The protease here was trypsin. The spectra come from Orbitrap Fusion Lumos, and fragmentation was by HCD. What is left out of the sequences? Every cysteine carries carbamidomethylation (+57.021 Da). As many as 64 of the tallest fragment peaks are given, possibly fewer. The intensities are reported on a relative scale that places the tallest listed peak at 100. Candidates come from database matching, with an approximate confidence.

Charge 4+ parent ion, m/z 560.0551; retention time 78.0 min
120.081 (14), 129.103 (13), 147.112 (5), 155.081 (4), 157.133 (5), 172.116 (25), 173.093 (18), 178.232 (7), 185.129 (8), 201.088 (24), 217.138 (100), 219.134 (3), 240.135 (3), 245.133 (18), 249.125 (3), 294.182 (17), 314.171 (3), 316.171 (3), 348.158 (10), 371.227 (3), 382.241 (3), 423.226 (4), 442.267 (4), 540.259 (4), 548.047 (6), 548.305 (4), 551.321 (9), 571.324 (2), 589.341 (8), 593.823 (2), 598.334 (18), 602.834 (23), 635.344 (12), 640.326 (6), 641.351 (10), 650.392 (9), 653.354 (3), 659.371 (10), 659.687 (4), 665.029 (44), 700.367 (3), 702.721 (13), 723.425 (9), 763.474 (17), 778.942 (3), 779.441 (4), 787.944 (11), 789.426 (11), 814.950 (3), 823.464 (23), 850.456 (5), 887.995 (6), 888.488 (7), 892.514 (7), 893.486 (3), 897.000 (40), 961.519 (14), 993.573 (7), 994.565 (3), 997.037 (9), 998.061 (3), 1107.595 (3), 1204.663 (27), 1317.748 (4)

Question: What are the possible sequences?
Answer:
1) MIAEFAEKLPNTELVKEFK: high, 99%

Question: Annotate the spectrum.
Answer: y1 147.11, y2 294.18, y3 423.23, y4 551.32, y5 650.39, y6 763.47, y6 2+ 382.24, y7 892.51, y8 993.57, y10 1204.66, y10 2+ 602.83, y11 1317.75, y11 2+ 659.37, y12 2+ 723.43, y13 2+ 787.94, y14 2+ 823.46, y15 2+ 897.00, y15 3+ 598.33, y16 2+ 961.52, y16 3+ 641.35, y17 2+ 997.04, y17 3+ 665.03, y18 3+ 702.72, b2 245.13, b3 316.17, y1-H2O 129.10, y10-H2O 2+ 593.82, y13-H2O 2+ 778.94, y14-NH3 2+ 814.95, y15-H2O 2+ 888.00, y15-NH3 2+ 888.49, a2 217.14, internal-IA-CO 157.13, internal-AE-CO 173.09, internal-IA 185.13, internal-AE 201.09, internal-IAE 314.17, internal-AEF 348.16, internal-AEKL 442.27, immonium F 120.08, y13-H2O 2+ iso1 779.44